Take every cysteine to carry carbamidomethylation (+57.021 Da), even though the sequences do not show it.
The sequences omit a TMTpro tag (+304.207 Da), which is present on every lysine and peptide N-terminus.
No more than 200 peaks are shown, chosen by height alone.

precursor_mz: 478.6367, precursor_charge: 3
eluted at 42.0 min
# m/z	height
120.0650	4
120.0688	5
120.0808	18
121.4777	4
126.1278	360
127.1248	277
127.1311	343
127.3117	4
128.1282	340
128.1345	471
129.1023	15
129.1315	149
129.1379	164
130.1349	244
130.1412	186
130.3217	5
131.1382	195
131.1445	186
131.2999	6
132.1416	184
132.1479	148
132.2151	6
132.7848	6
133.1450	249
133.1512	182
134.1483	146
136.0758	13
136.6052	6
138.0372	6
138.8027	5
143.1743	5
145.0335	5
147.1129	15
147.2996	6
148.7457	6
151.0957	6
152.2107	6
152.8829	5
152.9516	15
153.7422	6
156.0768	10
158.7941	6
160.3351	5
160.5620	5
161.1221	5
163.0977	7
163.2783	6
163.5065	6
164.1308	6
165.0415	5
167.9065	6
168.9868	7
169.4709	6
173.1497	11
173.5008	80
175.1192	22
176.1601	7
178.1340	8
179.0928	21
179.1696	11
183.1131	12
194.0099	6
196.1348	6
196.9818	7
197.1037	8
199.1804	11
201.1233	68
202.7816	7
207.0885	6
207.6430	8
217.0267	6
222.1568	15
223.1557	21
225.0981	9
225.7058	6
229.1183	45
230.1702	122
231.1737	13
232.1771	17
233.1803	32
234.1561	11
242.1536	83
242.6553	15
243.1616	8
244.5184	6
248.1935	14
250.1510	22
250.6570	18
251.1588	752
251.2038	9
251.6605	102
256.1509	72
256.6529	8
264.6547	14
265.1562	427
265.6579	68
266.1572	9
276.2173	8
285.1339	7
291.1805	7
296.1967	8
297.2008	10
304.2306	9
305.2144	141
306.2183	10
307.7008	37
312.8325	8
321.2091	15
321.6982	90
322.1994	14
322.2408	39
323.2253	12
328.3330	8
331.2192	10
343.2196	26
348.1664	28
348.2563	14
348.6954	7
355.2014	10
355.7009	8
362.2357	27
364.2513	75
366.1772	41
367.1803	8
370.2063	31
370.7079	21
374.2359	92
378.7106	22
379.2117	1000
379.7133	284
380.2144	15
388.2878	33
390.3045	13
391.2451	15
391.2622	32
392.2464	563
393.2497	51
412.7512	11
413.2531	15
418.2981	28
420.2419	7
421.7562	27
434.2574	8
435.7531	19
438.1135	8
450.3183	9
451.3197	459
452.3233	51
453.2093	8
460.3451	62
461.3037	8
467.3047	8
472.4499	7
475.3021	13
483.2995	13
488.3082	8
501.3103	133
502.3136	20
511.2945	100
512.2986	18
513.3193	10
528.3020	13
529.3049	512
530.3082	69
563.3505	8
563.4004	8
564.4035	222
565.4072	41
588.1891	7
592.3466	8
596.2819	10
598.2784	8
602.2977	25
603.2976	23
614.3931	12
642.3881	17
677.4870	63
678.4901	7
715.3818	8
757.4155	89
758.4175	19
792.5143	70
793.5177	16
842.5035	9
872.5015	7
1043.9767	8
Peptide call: SHLDLLK, 0.55; alternatively SHLDLIK, 0.35; alternatively SHLDILK, 0.10
Neutral mass: 1432.888 Da
Annotated peaks under the best match:
451.3197 → y1+
564.4035 → y2+
677.4870 → y3+
792.5143 → y4+
392.2464 → b1+
529.3049 → b2+
265.1562 → b2++
642.3881 → b3+
321.6982 → b3++
757.4155 → b4+
379.2117 → b4++
435.7531 → b5++
513.3193 → y6-NH3++
511.2945 → b2-H2O+
256.1509 → b2-H2O++
370.2063 → b4-H2O++
364.2513 → a1+
501.3103 → a2+
614.3931 → a3+
201.1233 → internal-LD-CO
229.1183 → internal-LD
366.1772 → internal-HLD
305.2144 → cleaved tag
126.1278 → reporter
127.1248 → reporter
127.1311 → reporter
128.1282 → reporter
128.1345 → reporter
129.1315 → reporter
129.1379 → reporter
130.1349 → reporter
130.1412 → reporter
131.1382 → reporter
131.1445 → reporter
132.1416 → reporter
132.1479 → reporter
133.1450 → reporter
133.1512 → reporter
134.1483 → reporter
256.6529 → b2-H2O++ isotope
265.6579 → b2++ isotope
266.1572 → b2++ 2nd isotope
306.2183 → cleaved tag isotope
322.1994 → b3++ isotope
367.1803 → internal-HLD isotope
370.7079 → b4-H2O++ isotope
379.7133 → b4++ isotope
380.2144 → b4++ 2nd isotope
393.2497 → b1+ isotope
452.3233 → y1+ isotope
502.3136 → a2+ isotope
512.2986 → b2-H2O+ isotope
530.3082 → b2+ isotope
565.4072 → y2+ isotope
678.4901 → y3+ isotope
758.4175 → b4+ isotope
793.5177 → y4+ isotope

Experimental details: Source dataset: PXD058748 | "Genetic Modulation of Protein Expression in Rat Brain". The sample was prepared from Rattus norvegicus. Proteins were proteolysed with trypsin. Acquisition: HCD on Orbitrap Fusion.